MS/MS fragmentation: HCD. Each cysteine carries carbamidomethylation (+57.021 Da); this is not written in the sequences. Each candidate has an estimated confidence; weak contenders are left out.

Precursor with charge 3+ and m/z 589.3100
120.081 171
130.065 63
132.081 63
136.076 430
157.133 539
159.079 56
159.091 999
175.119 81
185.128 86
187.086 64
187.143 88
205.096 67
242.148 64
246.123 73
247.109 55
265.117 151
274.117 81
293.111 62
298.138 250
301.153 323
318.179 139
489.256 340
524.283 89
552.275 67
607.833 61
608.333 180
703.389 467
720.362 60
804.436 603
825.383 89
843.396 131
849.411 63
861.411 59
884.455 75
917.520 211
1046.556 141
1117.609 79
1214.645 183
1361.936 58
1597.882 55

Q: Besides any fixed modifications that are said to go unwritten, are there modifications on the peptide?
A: No, there is none to report.

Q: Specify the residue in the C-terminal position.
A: That is arginine (R).

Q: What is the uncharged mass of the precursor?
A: The value is 1764.908 Da, the product of (m/z − 1.00728) and 3.

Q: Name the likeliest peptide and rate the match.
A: ALGFYPAEITLTWQR (99%)

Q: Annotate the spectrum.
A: immonium F (120.081), immonium Y (136.076), a2 (157.133), immonium W (159.091), y1 (175.119), b2 (185.128), int. GF (205.096), b3 (242.148), int. PAE (298.138), int. LGF (318.179), y3 (489.256), a5 (524.283), b5 (552.275), y10^2 (607.833), y5 (703.389), b7 (720.362), y6 (804.436), b8 (849.411), y7 (917.520), y8 (1046.556), y9 (1117.609), y10 (1214.645)